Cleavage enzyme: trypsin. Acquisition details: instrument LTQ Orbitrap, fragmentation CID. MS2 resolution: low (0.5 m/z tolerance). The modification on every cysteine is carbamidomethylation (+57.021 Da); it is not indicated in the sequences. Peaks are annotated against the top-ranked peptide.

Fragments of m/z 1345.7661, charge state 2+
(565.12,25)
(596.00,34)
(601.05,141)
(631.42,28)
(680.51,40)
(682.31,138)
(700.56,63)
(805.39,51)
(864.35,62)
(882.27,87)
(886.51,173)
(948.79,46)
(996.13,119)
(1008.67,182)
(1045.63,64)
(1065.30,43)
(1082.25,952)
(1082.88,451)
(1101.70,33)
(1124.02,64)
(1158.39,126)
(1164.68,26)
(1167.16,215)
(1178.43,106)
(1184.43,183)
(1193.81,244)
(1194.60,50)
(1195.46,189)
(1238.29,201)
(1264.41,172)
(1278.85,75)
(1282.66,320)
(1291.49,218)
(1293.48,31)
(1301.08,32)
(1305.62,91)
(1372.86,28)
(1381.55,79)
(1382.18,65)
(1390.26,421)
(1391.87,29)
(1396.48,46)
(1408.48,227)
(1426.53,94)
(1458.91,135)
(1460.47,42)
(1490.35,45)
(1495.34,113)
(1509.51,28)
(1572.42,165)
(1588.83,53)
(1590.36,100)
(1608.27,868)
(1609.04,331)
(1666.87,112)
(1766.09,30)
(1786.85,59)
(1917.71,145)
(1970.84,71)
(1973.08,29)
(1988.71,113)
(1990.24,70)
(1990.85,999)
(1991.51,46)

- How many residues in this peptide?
  Peptide length = 28 residues.

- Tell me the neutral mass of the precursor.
  Applying (m/z − 1.00728) × 2 yields 2689.518 Da.

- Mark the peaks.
  1990.85,y21
1082.25,y12
1282.66,y14
1193.81,y25^2
1408.48,b14
1291.49,b13-H2O
1238.29,b12
1195.46,y13
886.51,y10
1264.41,y14-H2O
1917.71,b19
601.05,b6
682.31,b7-H2O or y15-H2O^2
996.13,y21^2 or a10
1495.34,b15
1988.71,b20
1666.87,y18
1178.43,y13-NH3
1381.55,y15
1970.84,b20-H2O
1045.63,y22^2
1786.85,b18-H2O
1065.30,y12-NH3

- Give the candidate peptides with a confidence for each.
  TTTIALVPQVVDAVSIPVIAAGGIGDGR - 0.99

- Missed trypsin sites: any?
  None were missed.

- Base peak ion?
  m/z 1990.85 represents y21, namely the last 21 residues (PQVVDAVSIPVIAAGGIGDGR), charge 1+.

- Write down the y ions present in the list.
  y10, y12, y13, y14, y15, y18, y21, y22 and y25.

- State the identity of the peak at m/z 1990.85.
  Peak m/z 1990.85 -> y21: the last 21 residues (PQVVDAVSIPVIAAGGIGDGR), charge 1+.